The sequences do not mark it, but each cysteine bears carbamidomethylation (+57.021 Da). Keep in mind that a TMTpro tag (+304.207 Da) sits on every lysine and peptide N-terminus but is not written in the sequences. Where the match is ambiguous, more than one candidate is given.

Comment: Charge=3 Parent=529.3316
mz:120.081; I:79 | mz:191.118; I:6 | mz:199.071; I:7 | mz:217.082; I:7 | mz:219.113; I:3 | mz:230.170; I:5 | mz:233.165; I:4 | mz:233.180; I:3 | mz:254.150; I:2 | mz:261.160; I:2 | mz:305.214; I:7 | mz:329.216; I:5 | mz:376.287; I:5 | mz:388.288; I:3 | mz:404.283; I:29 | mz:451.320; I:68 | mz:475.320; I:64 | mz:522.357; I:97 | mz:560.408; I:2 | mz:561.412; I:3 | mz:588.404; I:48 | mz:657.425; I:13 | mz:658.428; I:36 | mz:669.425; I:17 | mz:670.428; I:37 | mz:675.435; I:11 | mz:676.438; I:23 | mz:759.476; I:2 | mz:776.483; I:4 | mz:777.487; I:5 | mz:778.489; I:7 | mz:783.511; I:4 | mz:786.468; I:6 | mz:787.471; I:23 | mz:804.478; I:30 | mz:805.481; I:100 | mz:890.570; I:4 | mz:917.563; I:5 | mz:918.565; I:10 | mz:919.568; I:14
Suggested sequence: VAISELFAK, probability 0.99
Molecular formula: C62[13C]14H126N12[15N]4O19
Theoretical neutral mass: 1584.9736 Da
Matched intensity: 64%
Bond coverage: 8 of 8
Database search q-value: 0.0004
Protein match: Nucleolin (Ncl, P13383)
Position in protein: 329-337
Protein's organism: Rattus norvegicus
Stretches of unproven order: none
Assignments:
y2	522.357
immonium F	120.081
y1	451.320
b2	475.320
b3	588.404
b5	804.478
b1	404.283
y3	669.425
b4-H2O	657.425
b4	675.435
internal SE	217.082
internal SE-H2O	199.071
whole tag	305.214
internal FA-CO	191.118
b5-H2O	786.468
b6	917.563
a1	376.287
internal LF-CO	233.165
a5	776.483
internal FA	219.113
internal LF	261.160
a3	560.408

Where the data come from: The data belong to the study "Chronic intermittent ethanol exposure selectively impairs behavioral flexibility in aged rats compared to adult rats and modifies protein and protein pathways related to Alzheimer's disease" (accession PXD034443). Organism(s): Rattus norvegicus. The sample: material: hippocampus; time: young adult (8 weeks old at start); tmt mix: ethanol gavage and water gavage rats; fraction: 18. enzyme=trypsin. Note that the instrument was Q Exactive HF.